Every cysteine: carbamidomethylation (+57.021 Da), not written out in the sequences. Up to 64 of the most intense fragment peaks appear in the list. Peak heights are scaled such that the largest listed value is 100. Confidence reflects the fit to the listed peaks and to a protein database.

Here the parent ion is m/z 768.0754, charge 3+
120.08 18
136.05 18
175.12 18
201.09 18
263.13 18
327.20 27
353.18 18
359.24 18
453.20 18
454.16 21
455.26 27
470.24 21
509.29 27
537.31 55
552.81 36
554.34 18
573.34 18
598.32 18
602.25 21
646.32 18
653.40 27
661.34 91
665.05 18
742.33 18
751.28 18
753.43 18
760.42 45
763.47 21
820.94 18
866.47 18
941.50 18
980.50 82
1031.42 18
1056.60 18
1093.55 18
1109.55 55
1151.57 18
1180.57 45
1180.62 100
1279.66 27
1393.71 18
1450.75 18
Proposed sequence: QVAAALVQAGNVAEGYVNGMLAR (0.90)
PTMs: none
Molecular formula: C99H164N30O31S
Monoisotopic mass: 2301.1899 Da
Error: +6.3 ppm
Intensity explained: 43%
Cleavages seen: 9 of 22
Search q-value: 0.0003
From protein: Multiphosphoryl transfer protein (fruB, P69812)
Organism: Escherichia coli
Residues the ladder does not order: Q1-V7, Q8-G10, G15-Y16, N18-M20, L21-R23
Peak labels:
y3 +LAR: 359.24
y6 +NGM: 661.34
y7 +V: 760.42
y9 +GY: 980.50
y10 +E: 1109.55
y11 +A: 1180.57
y12 +V: 1279.66
y13 +N: 1393.71
b7: 653.40
b4-NH3: 353.18
b6-NH3: 537.31
int. AAAL: 327.20

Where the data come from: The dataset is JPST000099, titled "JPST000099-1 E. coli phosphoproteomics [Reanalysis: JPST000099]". The sample was sourced from Escherichia coli. Sample details: extract: phosphopeptide enrichment. Digested with trypsin. Spectrometer: TripleTOF 5600.